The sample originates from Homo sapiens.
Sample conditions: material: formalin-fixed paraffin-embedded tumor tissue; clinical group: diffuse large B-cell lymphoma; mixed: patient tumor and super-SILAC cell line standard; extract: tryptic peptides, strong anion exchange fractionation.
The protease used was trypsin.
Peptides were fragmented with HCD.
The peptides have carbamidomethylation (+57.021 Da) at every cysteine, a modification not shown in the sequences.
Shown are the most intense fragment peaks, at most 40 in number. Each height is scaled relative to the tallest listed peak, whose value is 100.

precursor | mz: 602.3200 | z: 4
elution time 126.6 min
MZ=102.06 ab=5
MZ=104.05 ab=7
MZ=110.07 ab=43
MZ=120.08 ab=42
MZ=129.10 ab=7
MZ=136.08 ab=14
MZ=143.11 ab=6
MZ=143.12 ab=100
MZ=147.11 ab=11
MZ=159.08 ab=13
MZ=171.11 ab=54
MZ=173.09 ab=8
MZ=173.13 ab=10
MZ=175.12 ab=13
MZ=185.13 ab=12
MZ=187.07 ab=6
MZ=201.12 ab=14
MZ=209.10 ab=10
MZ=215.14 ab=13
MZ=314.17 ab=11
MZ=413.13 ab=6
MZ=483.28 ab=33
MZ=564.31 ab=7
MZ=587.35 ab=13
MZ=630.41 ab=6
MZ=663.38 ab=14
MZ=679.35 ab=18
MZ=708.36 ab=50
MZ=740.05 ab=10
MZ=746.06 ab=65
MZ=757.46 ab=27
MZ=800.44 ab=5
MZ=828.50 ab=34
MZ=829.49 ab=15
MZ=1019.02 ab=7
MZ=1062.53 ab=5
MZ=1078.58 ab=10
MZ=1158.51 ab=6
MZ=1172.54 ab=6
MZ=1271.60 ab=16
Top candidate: AVLSAEQ[+0.9840]LRDEEVHAGLGELLR, probability 0.65 / AVLSAEQLRDEEVHAGLGELLR via the M+1 peak, probability 0.20
The 1 Da shift has two readings: isotope or deamidation.
From protein: Serpin H1 (SERPINH1, P50454) | Residues: 95-116 | Species: Homo sapiens
Peak annotations for the first candidate: y1+ +R (175.12); y5+ (587.35); y7+ +GL (757.46); y8+ +A (828.50); y9++ +H (483.28); y18+++ (679.35); y19+++ +S (708.36); y20+++ +L (746.06); b2+ +AV (171.11); a2+ (143.12); int(SA) (159.08); int(LS-CO) (173.13); int(GE) (187.07); int(LS) (201.12); int(HA) (209.10); Imm-E (102.06); Imm-H (110.07)